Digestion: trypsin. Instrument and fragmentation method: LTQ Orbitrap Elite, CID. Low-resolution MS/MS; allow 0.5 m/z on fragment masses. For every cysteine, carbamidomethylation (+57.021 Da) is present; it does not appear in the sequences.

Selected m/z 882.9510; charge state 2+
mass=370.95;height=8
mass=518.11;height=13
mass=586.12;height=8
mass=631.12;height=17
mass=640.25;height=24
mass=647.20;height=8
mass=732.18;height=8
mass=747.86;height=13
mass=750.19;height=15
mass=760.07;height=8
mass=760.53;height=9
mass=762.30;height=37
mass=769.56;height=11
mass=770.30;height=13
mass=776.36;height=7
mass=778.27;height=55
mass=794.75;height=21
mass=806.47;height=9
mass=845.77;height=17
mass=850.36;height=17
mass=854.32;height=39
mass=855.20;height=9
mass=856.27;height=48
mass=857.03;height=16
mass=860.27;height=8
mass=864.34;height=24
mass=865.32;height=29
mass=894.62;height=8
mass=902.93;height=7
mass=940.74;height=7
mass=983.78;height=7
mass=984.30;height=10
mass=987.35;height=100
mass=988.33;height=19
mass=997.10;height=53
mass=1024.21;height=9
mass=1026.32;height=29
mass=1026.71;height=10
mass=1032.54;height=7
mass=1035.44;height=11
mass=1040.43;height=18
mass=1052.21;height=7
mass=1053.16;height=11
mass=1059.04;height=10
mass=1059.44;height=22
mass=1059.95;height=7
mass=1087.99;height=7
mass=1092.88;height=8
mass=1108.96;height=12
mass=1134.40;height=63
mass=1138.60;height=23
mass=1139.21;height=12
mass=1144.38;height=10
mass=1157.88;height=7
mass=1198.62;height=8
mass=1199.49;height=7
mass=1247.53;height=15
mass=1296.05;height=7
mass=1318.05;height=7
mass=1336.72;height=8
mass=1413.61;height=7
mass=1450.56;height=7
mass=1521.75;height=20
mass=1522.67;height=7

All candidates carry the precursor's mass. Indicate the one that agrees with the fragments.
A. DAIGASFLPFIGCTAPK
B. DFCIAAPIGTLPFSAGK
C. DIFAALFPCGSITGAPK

Candidate C: DIFAALFPCGSITGAPK. Ion types: b and y; matched: 2 for A, 1 for B and 11 for C.

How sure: 0.99
Matched peaks:
| m/z | ion |
|---|---|
| 586.12 | y6 |
| 987.35 | y10 |
| 1134.40 | y11 |
| 1247.53 | y12 |
| 518.11 | b5 |
| 631.12 | b6 |
| 778.27 | b7 |
| 1035.44 | b9 |
| 1450.56 | b14 |
| 1521.75 | b15 |
| 988.33 | y10 iso1 |
| 1522.67 | b15 iso1 |